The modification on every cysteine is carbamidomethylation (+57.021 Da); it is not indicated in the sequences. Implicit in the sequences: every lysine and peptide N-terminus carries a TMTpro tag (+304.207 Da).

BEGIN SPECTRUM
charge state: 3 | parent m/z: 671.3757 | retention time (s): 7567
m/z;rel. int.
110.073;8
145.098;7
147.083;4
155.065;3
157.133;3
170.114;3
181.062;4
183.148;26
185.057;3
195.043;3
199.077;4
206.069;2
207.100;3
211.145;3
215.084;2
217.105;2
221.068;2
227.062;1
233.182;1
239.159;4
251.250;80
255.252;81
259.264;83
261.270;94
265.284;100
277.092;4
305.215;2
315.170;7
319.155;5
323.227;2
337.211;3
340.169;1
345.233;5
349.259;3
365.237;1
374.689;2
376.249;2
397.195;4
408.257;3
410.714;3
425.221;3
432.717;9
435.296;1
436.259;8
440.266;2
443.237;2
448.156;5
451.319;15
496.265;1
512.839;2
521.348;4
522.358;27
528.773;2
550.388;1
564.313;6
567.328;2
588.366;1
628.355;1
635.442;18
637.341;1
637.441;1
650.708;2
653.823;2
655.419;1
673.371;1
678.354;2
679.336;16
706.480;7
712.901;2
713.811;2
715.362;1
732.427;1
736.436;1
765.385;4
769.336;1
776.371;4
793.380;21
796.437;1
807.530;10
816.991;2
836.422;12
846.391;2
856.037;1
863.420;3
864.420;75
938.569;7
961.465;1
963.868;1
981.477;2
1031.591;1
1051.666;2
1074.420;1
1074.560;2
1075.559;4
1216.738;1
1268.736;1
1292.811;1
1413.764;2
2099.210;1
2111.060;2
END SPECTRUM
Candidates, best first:
* MQDNAPLMTALAK: very strong, 99%
PTMs: only the fixed ones
Formula: C75[13C]14H152N18[15N]4O25S2
Share of listed intensity explained: 27%
Backbone bonds with an ion: 12 of 12
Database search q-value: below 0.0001
From protein: Signal recognition particle receptor subunit alpha (Srpra, G3HFJ5)
Residues: 523-535
Species: Cricetulus griseus
Residues whose order the peaks leave open: none
Peak annotations:
ion	m/z
b5	864.42
y2	522.36
b4	793.38
y3	635.44
b3	679.34
y1	451.32
a5	836.42
y5	807.53
b1	436.26
y6	938.57
y4	706.48
b2	564.31
y4-NH3 2+	345.23
b4-NH3	776.37
a4	765.39
a1	408.26
b7	1074.56
y7	1051.67
tag ion	305.22
b6	961.47

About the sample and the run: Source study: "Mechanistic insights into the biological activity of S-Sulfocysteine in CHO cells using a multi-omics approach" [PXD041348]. Organism: Cricetulus griseus. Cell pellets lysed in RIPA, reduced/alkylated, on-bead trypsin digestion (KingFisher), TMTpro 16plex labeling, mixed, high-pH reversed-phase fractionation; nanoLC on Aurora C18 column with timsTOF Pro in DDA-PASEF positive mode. Conditions of this sample: run type: fraction series; strain: CHO-K1 GS; material: cells; extract: tryptic peptides, high pH reversed-phase fraction; fraction: fraction 4. Proteolysis: trypsin. The mass spectrometer used for acquisition was timsTOF Pro.